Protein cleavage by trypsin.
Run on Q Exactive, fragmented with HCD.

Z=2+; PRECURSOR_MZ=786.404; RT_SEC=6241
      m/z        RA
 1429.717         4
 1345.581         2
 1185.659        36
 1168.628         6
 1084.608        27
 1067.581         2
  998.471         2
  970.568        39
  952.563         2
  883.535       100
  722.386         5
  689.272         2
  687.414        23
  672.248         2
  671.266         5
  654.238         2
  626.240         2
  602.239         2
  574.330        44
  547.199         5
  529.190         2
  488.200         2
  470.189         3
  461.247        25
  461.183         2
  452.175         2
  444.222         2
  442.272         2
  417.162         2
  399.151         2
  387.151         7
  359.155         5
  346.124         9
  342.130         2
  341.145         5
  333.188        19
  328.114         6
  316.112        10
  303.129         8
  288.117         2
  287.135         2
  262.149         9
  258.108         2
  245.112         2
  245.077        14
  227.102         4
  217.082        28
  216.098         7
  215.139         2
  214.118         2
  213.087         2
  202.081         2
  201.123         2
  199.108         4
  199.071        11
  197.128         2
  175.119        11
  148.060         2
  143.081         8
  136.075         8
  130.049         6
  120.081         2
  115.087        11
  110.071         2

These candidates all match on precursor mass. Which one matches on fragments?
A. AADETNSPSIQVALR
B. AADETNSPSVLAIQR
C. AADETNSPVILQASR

C, i.e. AADETNSPVILQASR.

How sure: 0.99
Assigned peaks: a2 = 115.09, b2 = 143.08, y1 = 175.12, internal PV = 197.13, internal NS = 202.08, internal TN = 216.10, internal DE-CO = 217.08, internal DE = 245.08, b3 = 258.11, y2 = 262.15, internal QAS = 287.14, internal TNS = 303.13, internal ADE = 316.11, internal DET-H2O = 328.11, y3 = 333.19, internal DET = 346.12, a4 = 359.16, b4 = 387.15, internal ADET = 417.16, y8(2+) = 442.27, y4-NH3 = 444.22, y4 = 461.25, b5-H2O = 470.19, b5 = 488.20, y5 = 574.33, b6 = 602.24, b7-H2O = 671.27, b7-NH3 = 672.25, y6 = 687.41, b7 = 689.27, y8 = 883.54, y9-H2O = 952.56, y9 = 970.57, b10 = 998.47, y10-NH3 = 1067.58, y10 = 1084.61, y11-NH3 = 1168.63, y11 = 1185.66, y13 = 1429.72